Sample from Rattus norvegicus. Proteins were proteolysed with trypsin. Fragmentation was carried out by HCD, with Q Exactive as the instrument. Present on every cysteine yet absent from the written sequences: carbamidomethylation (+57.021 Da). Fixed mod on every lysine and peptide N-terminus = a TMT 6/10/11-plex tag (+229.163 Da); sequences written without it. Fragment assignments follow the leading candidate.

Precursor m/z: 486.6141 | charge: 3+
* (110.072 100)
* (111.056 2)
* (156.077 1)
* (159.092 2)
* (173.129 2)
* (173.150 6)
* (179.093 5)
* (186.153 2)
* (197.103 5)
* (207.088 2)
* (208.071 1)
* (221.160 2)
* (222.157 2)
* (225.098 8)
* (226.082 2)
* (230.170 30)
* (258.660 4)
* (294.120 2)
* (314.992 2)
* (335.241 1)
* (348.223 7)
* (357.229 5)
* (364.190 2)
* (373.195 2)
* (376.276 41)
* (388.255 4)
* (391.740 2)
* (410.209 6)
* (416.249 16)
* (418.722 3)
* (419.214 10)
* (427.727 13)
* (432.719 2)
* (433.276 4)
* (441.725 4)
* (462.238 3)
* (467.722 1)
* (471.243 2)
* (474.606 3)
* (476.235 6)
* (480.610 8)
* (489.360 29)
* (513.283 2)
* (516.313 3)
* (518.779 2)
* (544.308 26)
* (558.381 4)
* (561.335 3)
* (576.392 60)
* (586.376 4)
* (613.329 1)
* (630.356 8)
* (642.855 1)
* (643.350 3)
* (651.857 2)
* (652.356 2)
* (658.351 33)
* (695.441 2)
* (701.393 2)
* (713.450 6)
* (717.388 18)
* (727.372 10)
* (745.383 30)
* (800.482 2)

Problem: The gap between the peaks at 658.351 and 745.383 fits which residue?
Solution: Here the gap is 87.032, a match for serine (S) with its residue mass of 87.032.

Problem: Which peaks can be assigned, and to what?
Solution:
376.276 y1
489.360 y2
576.392 y3
713.450 y4
357.229 y4 2+
800.482 y5
416.249 b1
544.308 b2
658.351 b3
745.383 b4
441.725 b5 2+
558.381 y3-H2O
695.441 y4-H2O
348.223 y4-H2O 2+
391.740 y5-H2O 2+
513.283 y7-NH3 2+
727.372 b4-H2O
432.719 b5-H2O 2+
476.235 b6-H2O 2+
388.255 a1
516.313 a2
630.356 a3
717.388 a4
480.610 prec-H2O 3+
197.103 internal SH-CO
207.088 internal SH-H2O
225.098 internal SH
110.072 immonium H
159.092 immonium W
230.170 whole tag

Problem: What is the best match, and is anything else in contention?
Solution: WQNSHSIK
Estimated probability: 99%
Other contenders: n/a